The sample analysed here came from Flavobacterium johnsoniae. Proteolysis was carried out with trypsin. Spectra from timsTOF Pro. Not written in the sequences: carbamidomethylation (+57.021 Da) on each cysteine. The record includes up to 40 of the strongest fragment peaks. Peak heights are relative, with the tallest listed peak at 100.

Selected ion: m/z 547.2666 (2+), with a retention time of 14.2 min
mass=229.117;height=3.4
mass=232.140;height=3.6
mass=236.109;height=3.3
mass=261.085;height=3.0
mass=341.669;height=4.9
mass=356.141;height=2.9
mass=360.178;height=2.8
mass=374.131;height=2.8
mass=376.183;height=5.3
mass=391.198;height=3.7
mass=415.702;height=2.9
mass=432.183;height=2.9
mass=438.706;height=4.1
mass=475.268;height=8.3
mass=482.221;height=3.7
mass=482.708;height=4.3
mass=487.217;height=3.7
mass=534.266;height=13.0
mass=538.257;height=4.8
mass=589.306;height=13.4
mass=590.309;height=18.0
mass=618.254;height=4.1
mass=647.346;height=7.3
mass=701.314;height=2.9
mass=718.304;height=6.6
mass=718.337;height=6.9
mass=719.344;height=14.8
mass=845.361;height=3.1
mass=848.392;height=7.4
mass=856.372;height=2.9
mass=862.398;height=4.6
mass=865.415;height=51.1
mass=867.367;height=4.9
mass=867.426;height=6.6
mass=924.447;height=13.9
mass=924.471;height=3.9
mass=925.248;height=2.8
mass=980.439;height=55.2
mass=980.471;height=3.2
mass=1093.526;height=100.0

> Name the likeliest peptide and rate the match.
{"IDFENKDGR": "high, 99%"}

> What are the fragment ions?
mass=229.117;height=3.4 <b2>
mass=232.140;height=3.6 <y2>
mass=236.109;height=3.3 <?>
mass=261.085;height=3.0 <?>
mass=341.669;height=4.9 <?>
mass=356.141;height=2.9 <?>
mass=360.178;height=2.8 <?>
mass=374.131;height=2.8 <?>
mass=376.183;height=5.3 <b3>
mass=391.198;height=3.7 <?>
mass=415.702;height=2.9 <?>
mass=432.183;height=2.9 <?>
mass=438.706;height=4.1 <?>
mass=475.268;height=8.3 <y4>
mass=482.221;height=3.7 <y8-17^2>
mass=482.708;height=4.3 <?>
mass=487.217;height=3.7 <b4-18>
mass=534.266;height=13.0 <?>
mass=538.257;height=4.8 <prec-18^2>
mass=589.306;height=13.4 <y5>
mass=590.309;height=18.0 <?>
mass=618.254;height=4.1 <?>
mass=647.346;height=7.3 <?>
mass=701.314;height=2.9 <y6-17>
mass=718.304;height=6.6 <?>
mass=718.337;height=6.9 <y6>
mass=719.344;height=14.8 <?>
mass=845.361;height=3.1 <b7-17>
mass=848.392;height=7.4 <y7-17>
mass=856.372;height=2.9 <?>
mass=862.398;height=4.6 <b7>
mass=865.415;height=51.1 <y7>
mass=867.367;height=4.9 <?>
mass=867.426;height=6.6 <?>
mass=924.447;height=13.9 <?>
mass=924.471;height=3.9 <?>
mass=925.248;height=2.8 <?>
mass=980.439;height=55.2 <y8>
mass=980.471;height=3.2 <?>
mass=1093.526;height=100.0 <prec>

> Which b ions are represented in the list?
b2, b3 and b7.

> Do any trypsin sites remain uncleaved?
1, located after K6.

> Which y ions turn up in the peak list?
y2, y4, y5, y6, y7 and y8.

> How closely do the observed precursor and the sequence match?
Using the theoretical m/z of 547.2673, one obtains an error of -1.2 ppm.